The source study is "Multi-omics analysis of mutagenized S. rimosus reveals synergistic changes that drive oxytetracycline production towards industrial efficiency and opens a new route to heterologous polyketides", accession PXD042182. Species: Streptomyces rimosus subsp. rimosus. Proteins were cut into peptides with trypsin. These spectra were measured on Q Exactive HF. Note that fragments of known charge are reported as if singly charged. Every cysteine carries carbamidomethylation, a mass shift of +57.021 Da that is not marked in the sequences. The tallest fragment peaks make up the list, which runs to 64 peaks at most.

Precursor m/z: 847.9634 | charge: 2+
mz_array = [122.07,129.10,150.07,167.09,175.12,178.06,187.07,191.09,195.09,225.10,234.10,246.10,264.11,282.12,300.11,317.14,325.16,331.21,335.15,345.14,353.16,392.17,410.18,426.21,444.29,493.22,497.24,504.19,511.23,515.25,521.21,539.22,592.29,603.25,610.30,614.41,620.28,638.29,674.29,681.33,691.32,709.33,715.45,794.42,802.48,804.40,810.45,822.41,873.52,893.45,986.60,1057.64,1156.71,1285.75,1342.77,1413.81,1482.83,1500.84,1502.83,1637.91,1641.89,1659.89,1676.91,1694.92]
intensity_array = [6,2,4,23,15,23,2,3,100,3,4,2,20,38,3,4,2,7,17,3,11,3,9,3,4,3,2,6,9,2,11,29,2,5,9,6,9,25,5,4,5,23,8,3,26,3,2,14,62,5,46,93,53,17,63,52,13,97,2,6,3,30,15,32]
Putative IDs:
#1 GHSAGEVAIASTGLIGVR (confidence 99%)
PTMs: none; Cleavages seen: 15 of 17; Protein match: Arginine biosynthesis bifunctional protein ArgJ (argJ, A0ABY3ZCK8); Organism: Streptomyces rimosus; Observed mass: 1693.912 Da; Order not shown by the fragments: G13-L14, G16-V17
Labelled peaks:
167.09: a2
175.12: y1
187.07: int(GE)
195.09: b2
225.10: int(HS)
264.11: b3-H2O
282.12: b3
325.16: a4
331.21: y3
335.15: b4-H2O
345.14: int(SAGE)
353.16: b4
392.17: b5-H2O
410.18: b5
444.29: y4
511.23: a6
521.21: b6-H2O
539.22: b6
610.30: a7
614.41: y6
620.28: b7-H2O
638.29: b7
681.33: a8
691.32: b8-H2O
709.33: b8
715.45: y7
794.42: a9
802.48: y8
804.40: b9-H2O
810.45: y17-H2O^2+
822.41: b9
873.52: y9
893.45: b10
986.60: y10
1057.64: y11
1156.71: y12
1285.75: y13
1342.77: y14
1413.81: y15
1482.83: y16-H2O
1500.84: y16
1637.91: y17
1694.92: p